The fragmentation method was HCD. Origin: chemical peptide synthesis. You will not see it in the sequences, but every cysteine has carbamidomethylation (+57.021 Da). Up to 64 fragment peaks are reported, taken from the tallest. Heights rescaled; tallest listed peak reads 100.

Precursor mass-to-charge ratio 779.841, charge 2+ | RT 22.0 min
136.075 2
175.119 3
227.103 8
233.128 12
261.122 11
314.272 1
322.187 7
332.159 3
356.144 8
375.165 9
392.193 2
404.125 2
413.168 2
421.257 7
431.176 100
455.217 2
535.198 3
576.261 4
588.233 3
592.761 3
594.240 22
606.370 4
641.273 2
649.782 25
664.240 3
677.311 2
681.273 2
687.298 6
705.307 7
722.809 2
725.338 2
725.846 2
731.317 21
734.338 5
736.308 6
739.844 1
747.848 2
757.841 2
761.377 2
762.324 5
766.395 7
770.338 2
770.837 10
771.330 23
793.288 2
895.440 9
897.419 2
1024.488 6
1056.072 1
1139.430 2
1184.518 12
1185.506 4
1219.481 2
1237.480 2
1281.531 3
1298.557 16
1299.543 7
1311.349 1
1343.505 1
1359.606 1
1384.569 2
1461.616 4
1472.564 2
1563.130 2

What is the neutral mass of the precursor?
Multiplying (m/z − 1.00728) by 2 gives a neutral mass of 1557.667 Da.

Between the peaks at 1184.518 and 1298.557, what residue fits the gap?
Observed 114.039, residue mass 114.043, matched to asparagine (N).

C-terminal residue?
Residue: arginine (R).

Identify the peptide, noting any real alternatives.
PYNCEECGKVFR
Estimated confidence: firm

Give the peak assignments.
Imm-Y = 136.08, y1 = 175.12, a2 = 233.13, b2 = 261.12, y2 = 322.19, b3 = 375.17, internal NCE = 404.13, y3 = 421.26, b4 = 535.20, y9²⁺ = 592.76, y5 = 606.37, y10-NH3²⁺ = 641.27, y10²⁺ = 649.78, b5 = 664.24, y11-NH3²⁺ = 722.81, y11²⁺ = 731.32, y6 = 766.40, prec-H2O²⁺ = 770.84, prec-NH3²⁺ = 771.33, b6 = 793.29, y7 = 895.44, y8 = 1024.49, y9 = 1184.52, b10-H2O = 1219.48, b10 = 1237.48, y10-NH3 = 1281.53, y10 = 1298.56, b11 = 1384.57, y11 = 1461.62